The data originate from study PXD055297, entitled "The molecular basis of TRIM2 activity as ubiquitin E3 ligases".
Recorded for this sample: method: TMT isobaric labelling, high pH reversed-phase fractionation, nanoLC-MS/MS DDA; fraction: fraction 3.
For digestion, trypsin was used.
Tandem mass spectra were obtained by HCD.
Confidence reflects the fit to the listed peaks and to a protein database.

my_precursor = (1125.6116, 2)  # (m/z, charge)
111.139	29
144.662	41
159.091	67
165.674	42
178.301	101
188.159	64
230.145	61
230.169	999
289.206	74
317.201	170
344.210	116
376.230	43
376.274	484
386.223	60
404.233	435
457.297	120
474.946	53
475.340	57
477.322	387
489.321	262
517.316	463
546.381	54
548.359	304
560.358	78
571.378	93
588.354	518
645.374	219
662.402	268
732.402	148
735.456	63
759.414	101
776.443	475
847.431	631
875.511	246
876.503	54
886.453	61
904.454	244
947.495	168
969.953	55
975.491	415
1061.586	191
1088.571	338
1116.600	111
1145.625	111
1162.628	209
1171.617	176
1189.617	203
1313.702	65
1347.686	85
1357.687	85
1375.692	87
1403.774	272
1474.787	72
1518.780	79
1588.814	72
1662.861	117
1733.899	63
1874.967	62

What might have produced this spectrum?
* (tmt)-SSLAGSDGALTWVNNATK(tmt), probability 99%

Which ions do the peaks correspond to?
- 159.091: imm. W
- 230.169: tag ion
- 289.206: a1
- 317.201: b1
- 376.274: y1
- 386.223: b2-H2O
- 404.233: b2
- 477.322: y2
- 489.321: a3
- 517.316: b3
- 548.359: y3
- 560.358: a4
- 588.354: b4
- 645.374: b5
- 662.402: y4
- 732.402: b6
- 759.414: y5-NH3
- 776.443: y5
- 847.431: b7
- 875.511: y6
- 886.453: b8-H2O
- 904.454: b8
- 947.495: a9
- 975.491: b9
- 1061.586: y7
- 1088.571: b10
- 1116.600: prec-H2O²⁺
- 1162.628: y8
- 1171.617: b11-H2O
- 1189.617: b11
- 1357.687: b12-H2O
- 1375.692: b12
- 1403.774: y11
- 1588.814: b14
- 1662.861: y14
- 1733.899: y15

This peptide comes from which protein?
DNA topoisomerase 2-beta (Top2b, Q64511, Mus musculus), residues 4 to 21.

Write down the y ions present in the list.
y1, y2, y3, y4, y5, y6, y7, y8, y11, y14 and y15.

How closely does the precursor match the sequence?
Calculation gives m/z 1125.6102, hence an error of +1.3 ppm.

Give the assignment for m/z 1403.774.
The ion at m/z 1403.774 is y11, corresponding to the last 11 residues (GALTWVNNATK), charge 1+.